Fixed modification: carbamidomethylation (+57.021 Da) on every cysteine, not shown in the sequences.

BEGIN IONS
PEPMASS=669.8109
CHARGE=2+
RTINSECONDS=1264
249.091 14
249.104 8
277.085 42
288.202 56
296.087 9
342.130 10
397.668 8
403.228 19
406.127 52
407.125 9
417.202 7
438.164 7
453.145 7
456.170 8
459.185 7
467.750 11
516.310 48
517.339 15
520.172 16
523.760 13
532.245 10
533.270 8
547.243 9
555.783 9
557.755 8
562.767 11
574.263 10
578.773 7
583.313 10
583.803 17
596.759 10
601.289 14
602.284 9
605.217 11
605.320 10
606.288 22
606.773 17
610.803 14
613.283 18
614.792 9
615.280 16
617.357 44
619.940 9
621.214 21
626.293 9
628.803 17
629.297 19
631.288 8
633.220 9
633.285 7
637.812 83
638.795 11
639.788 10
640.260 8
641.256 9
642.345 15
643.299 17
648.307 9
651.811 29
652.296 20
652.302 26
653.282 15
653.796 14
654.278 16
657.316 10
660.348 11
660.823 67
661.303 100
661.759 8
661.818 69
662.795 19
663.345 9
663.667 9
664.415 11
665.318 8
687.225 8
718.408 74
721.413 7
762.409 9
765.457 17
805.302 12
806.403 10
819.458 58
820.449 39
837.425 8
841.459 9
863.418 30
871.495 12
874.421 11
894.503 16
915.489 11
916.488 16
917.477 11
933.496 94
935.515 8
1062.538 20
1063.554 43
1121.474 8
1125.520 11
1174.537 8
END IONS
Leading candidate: M[+15.9949]EENTTTLDIR, probability 0.99
Mods: oxidation on M1
Calculated mass: 1337.6133 Da
Mass error: -4.5 ppm
Share of listed intensity explained: 41%
Bond coverage: 8 of 10
Precursor neutral mass: 1337.607 Da
Stretches of unproven order: M1-E2, I10-R11
Peak identities: 249.091 is a2+, 277.085 is b2+, 288.202 is y2+, 342.130 is b3-CH4SO+, 403.228 is y3+, 406.127 is b3+, 456.170 is b4-CH4SO+, 516.310 is y4+, 520.172 is b4+, 617.357 is y5+, 621.214 is b5+, 637.812 is parent-CH4SO++, 661.303 is parent-NH3++, 718.408 is y6+, 805.302 is b7-H2O+, 819.458 is y7+, 915.489 is y8-H2O+, 933.496 is y8+, 1062.538 is y9+, 1174.537 is y10-NH3+

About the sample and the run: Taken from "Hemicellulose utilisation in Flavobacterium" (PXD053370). The specimen is from Flavobacterium sp. F52. Proteins were subjected to digestion with trypsin. The instrument used was Orbitrap Fusion.